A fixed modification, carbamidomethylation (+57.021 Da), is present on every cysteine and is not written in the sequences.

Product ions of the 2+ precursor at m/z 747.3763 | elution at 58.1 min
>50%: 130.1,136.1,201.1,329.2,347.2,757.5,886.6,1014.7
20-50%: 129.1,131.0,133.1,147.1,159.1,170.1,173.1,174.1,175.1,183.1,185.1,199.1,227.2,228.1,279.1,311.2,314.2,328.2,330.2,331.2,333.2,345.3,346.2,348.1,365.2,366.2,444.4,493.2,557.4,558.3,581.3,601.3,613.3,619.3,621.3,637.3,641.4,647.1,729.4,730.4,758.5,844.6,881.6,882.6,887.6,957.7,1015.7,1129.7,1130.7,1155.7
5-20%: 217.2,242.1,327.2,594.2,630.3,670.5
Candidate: FGCDGAESLIVGLR - high
Formula: C64H104N18O21S; Monoisotopic mass: 1492.7344 Da; Bonds covered: 10 of 13; Protein: oxoglutarate dehydrogenase (succinyl-transferring) (Tb11.01.1740, Q383T1); Protein positions: 277-290; Order not fixed by the main ion series: F1-C3, G12-L13
Annotated peaks:
y1	175.1
y3-H2O	327.2
y3-NH3	328.2
y3	345.3
b3-H2O	347.2
b3	365.2
y4	444.4
y5	557.4
y6	670.5
y7	757.5
y7 isotope	758.5
y8	886.6
y8 isotope	887.6
y9	957.7
y10	1014.7
y10 isotope	1015.7
y11	1129.7
y11 isotope	1130.7

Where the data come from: The sample was sourced from Trypanosoma brucei. Sample conditions: strain: procyclic form 29-13; material: mitochondrial extract; extract: streptavidin pulldown of biotinylated proteins; genotype: RESC6-TurboID, RESC14 RNAi. Digested with trypsin. Measured on Orbitrap Fusion Lumos (HCD). Fragment tolerance: 0.5 m/z.